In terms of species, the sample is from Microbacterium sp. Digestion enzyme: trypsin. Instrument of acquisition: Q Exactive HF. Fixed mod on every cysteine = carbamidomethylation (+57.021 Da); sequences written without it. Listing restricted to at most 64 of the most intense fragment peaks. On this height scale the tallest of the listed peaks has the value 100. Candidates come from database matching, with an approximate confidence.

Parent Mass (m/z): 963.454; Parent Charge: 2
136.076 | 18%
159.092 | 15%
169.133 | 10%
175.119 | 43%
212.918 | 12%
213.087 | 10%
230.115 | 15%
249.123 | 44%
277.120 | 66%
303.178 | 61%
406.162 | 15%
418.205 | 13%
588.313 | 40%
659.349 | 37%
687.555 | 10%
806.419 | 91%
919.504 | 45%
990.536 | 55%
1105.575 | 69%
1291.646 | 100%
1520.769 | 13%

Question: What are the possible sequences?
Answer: FEETQWDAIFAGLDAGR
Certainty: 0.99

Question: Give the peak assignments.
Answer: 159.092 -> imm. W; 175.119 -> y(1); 230.115 -> int(TQ); 249.123 -> a(2); 277.120 -> b(2); 303.178 -> y(3); 406.162 -> b(3); 418.205 -> y(4); 588.313 -> y(6); 659.349 -> y(7); 806.419 -> y(8); 919.504 -> y(9); 990.536 -> y(10); 1105.575 -> y(11); 1291.646 -> y(12); 1520.769 -> y(14)

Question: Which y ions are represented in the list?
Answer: y1, y3, y4, y6, y7, y8, y9, y10, y11, y12 and y14.

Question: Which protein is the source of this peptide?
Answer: Amino acid ABC transporter substrate-binding protein (F6W70_03280, A0AAD3ZYY4, Microbacterium maritypicum), residues 93 to 109; number of other genes with the same peptide: 2.

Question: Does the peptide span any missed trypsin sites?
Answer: Zero missed sites.